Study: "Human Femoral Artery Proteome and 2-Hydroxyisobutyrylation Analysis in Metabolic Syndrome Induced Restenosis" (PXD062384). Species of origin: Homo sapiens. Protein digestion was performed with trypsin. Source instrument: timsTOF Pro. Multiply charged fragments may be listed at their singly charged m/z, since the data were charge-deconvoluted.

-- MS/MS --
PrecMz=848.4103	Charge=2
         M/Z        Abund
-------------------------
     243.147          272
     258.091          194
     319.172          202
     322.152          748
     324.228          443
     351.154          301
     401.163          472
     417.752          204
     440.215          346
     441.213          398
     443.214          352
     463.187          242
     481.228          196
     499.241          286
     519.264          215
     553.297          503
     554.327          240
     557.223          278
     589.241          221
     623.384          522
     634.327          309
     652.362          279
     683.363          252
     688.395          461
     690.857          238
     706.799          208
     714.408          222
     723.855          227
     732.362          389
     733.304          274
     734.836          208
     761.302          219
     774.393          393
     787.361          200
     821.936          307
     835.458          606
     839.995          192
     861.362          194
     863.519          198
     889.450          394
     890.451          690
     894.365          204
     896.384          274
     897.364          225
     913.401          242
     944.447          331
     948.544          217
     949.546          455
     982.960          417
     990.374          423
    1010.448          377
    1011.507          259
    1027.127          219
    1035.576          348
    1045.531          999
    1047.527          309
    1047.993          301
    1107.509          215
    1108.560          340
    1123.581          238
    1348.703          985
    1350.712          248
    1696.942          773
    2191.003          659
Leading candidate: TMDPESSIFIEDAIK - fairly high
PTMs: none
Elemental formula: C74H118N16O27S
Calculated mass: 1694.8073 Da
Explained intensity: 18%
Backbone bonds with an ion: 6 of 14
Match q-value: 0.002
Protein match: Apolipoprotein L1 (APOL1, O14791)
Residues: 59-73
Protein's organism: Homo sapiens
Precursor neutral mass: 1694.806 Da
Specificity: one end was not made by the enzyme
Peak assignments: 553.297 y_10-NH3++, 688.395 y_6, 723.855 y_13-NH3++, 732.362 y_13++, 835.458 y_7, 861.362 b_8, 948.544 y_8, 1035.576 y_9, 1348.703 y_12